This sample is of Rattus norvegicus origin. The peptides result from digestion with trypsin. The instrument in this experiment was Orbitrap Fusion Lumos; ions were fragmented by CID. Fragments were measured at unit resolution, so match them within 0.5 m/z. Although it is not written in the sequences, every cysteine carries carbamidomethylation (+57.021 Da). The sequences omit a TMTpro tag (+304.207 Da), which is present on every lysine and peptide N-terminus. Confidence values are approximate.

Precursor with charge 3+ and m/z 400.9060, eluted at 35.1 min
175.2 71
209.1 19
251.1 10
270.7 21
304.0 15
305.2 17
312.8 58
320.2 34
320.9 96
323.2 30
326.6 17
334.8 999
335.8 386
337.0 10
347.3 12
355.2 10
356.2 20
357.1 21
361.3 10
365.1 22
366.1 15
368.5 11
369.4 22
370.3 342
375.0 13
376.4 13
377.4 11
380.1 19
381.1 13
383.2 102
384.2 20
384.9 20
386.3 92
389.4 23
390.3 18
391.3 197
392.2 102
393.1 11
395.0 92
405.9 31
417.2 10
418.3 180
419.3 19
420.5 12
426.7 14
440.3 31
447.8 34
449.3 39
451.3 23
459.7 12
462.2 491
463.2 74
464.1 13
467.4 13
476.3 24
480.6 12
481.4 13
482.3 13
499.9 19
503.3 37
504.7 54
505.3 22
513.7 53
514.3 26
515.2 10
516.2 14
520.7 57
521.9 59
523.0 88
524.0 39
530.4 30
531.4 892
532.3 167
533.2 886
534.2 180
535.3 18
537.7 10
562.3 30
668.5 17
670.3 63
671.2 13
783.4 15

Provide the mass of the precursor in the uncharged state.
1199.696 Da, which is the difference m/z − 1.00728 multiplied by 3.

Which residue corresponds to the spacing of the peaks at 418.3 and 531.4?
Here the gap is 113.1, a match for leucine or isoleucine (L/I) with its residue mass of 113.1.

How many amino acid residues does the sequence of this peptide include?
8 residues long.

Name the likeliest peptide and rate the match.
LIHAASER
Reliability: high, 99%
Other possibilities: -

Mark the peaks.
175.2 y1; 334.8 b3(2+); 370.3 b4(2+); 383.2 y7-H2O(2+); 391.3 y3; 395.0 prec-H2O(3+); 405.9 b5(2+); 418.3 b1; 419.3 b1 13C; 449.3 b6(2+); 462.2 y4; 463.2 y4 13C; 503.3 a2; 513.7 b7(2+); 531.4 b2; 532.3 b2 13C; 533.2 y5; 534.2 y5 13C; 670.3 y6; 671.2 y6 13C

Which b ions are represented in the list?
b1, b2, b3, b4, b5, b6 and b7.

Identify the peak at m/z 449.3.
That's b6(2+) at m/z 449.3, in other words the first 6 residues (LIHAAS), charge 2+.

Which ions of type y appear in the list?
y1, y3, y4, y5 and y6.